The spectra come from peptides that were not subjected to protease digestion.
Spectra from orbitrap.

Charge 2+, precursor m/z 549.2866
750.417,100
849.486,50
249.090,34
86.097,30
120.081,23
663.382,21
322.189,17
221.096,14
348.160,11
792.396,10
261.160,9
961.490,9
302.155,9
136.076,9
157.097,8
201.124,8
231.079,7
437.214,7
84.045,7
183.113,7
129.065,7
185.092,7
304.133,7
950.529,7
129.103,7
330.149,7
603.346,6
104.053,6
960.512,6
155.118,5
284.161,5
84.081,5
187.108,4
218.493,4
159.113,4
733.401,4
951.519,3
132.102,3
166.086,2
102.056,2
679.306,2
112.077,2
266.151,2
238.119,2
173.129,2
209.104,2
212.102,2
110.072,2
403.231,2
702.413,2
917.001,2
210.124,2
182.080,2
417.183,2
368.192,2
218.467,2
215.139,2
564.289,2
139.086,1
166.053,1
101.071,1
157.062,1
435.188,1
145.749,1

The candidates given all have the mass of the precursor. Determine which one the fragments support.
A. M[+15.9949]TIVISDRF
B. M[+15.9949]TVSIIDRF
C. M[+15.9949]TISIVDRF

Pick B, M[+15.9949]TVSIIDRF.

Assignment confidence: very high
Assignments:
86.10 imm(L/I)
104.05 imm(M)
120.08 imm(F)
159.11 VS-CO internal
166.09 y1
173.13 TV-CO internal
183.11 TV-H2O internal
185.09 b2-CH4SO
187.11 VS internal
201.12 TV internal
221.10 a2
231.08 b2-H2O
249.09 b2
284.16 b3-CH4SO
322.19 y2
330.15 b3-H2O
348.16 b3
417.18 b4-H2O
435.19 b4
437.21 y3
663.38 y5
750.42 y6
849.49 y7
950.53 y8